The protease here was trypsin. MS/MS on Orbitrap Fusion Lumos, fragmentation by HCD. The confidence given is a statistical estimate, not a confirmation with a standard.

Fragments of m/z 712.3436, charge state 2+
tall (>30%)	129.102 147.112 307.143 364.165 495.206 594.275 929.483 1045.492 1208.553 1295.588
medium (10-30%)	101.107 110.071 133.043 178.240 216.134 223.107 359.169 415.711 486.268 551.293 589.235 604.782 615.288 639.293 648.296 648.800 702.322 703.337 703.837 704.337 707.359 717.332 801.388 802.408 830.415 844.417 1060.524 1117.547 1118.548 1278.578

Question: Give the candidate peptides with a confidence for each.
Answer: KSYGGSHIVMGC[Carbamidomethyl]K
Match confidence: 99%

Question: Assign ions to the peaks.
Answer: 101.11 a1 | 110.07 H immonium | 129.10 y1-H2O | 133.04 C(cam) immonium | 147.11 y1 | 216.13 b2 | 307.14 y2 | 359.17 b7++ | 364.17 y3 | 415.71 b8++ | 495.21 y4 | 594.28 y5 | 604.78 y11++ | 639.29 b12++ | 648.30 y12++ | 648.80 y12++ iso1 | 703.34 p-H2O++ | 703.84 p-NH3++ | 704.34 p-NH3++ iso1 | 707.36 y6 | 717.33 b7 | 830.42 b8 | 844.42 y7 | 929.48 b9 | 1045.49 y10 | 1060.52 b10 | 1117.55 b11 | 1118.55 b11 iso1 | 1208.55 y11 | 1295.59 y12

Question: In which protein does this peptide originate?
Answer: Propionyl-CoA carboxylase beta chain (CTM62_01615, A0A2D3L4R1), residues 403 to 415; number of other genes with the same peptide: 6.

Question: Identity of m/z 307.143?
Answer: Ion: y2. m/z: 307.143. Corresponds to the last 2 residues (CK), charge 1+.

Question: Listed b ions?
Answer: b2, b7, b8, b9, b10, b11 and b12.

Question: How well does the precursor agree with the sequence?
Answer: The theoretical value, m/z 712.3447, yields a relative error of -1.5 ppm.